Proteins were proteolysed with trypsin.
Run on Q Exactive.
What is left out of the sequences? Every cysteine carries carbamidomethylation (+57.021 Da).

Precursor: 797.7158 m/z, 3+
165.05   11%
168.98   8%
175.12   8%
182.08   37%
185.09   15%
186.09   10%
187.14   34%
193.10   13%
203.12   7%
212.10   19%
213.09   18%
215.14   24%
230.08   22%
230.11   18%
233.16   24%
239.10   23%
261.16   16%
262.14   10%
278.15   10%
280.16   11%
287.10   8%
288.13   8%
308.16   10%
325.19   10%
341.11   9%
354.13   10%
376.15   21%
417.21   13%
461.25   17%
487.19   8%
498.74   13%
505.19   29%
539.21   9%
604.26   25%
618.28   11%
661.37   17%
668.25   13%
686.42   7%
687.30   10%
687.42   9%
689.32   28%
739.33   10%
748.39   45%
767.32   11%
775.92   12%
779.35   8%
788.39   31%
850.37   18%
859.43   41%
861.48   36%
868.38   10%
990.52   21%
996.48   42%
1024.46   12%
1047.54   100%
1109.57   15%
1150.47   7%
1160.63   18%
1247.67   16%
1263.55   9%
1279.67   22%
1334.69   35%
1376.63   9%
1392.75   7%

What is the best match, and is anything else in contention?
QTIGNS[+79.9663]CGTIGLIHAVANNQDK (confidence 85%)

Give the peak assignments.
212.10  b2-H2O
213.09  b2-NH3
230.11  b2
262.14  y2
325.19  b3-H2O
498.74  y9(2+)
618.28  y5
689.32  y6
775.92  y15(2+)
788.39  y7
859.43  y8
996.48  y9
1109.57  y10
1279.67  y12
1392.75  y13